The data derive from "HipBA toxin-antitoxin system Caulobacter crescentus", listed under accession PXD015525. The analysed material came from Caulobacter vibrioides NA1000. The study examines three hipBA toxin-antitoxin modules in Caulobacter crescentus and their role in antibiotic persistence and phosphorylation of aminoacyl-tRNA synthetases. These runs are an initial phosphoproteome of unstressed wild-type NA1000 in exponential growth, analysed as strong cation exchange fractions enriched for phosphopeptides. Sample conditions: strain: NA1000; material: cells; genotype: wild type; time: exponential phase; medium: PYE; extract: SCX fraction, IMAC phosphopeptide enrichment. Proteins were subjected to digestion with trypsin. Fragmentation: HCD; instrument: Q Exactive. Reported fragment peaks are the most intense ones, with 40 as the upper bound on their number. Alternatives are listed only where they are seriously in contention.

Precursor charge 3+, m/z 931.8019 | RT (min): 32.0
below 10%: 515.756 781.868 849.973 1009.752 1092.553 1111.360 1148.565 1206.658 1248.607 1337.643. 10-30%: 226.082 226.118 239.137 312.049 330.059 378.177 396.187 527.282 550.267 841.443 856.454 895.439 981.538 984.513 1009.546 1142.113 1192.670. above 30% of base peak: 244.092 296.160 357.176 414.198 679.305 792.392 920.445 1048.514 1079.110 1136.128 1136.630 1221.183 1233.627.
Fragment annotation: 550.267 is y4; 679.305 is y5 +E; 792.392 is y6 +L; 920.445 is y8 +GA; 1048.514 is y9 +Q; 1248.607 is y11 +TV; 239.137 is b2 +(fo)-LP; 296.160 is b3 +G; 895.439 is b8; 1233.627 is b11 +PLQ; 856.454 is y8-CH4SO; 984.513 is y9-CH4SO; 515.756 is y9-H2O^2; 414.198 is internal PQST
Rank 1: (fo)-LPGFSDIHPLQPQSTVQGALELM(ox)DR
Confidence: 40%
Not ruled out: none of these (confidence 60%)
Measured neutral mass: 2792.384 Da